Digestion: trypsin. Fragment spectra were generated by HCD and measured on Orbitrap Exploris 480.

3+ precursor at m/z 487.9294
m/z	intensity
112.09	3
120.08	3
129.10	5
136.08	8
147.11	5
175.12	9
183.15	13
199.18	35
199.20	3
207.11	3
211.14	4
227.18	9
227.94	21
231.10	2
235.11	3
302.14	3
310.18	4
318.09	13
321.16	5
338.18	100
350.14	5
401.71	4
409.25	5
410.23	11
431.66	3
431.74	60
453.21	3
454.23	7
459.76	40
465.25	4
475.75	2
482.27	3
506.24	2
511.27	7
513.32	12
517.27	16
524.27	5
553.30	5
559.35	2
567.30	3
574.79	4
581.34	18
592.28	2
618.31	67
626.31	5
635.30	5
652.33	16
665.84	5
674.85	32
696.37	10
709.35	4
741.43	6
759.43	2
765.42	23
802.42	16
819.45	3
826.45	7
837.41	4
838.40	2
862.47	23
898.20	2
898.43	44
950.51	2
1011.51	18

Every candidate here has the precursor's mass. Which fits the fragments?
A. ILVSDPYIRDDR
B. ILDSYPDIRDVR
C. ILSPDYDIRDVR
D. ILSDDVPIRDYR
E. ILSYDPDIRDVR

D, namely ILSDDVPIRDYR.

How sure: near certain
Explained peaks:
m/z 175.12: y1
m/z 338.18: y2
m/z 453.21: y3
m/z 819.45: y6
m/z 410.23: y6 2+
m/z 459.76: y7 2+
m/z 517.27: y8 2+
m/z 574.79: y9 2+
m/z 618.31: y10 2+
m/z 674.85: y11 2+
m/z 227.18: b2
m/z 321.16: y2-NH3
m/z 592.28: y4-NH3
m/z 802.42: y6-NH3
m/z 401.71: y6-NH3 2+
m/z 665.84: y11-H2O 2+
m/z 199.18: a2
m/z 183.15: int. PI-CO
m/z 211.14: int. PI
m/z 318.09: int. SDD
m/z 482.27: int. PIRD
m/z 112.09: imm. R-NH3
m/z 136.08: imm. Y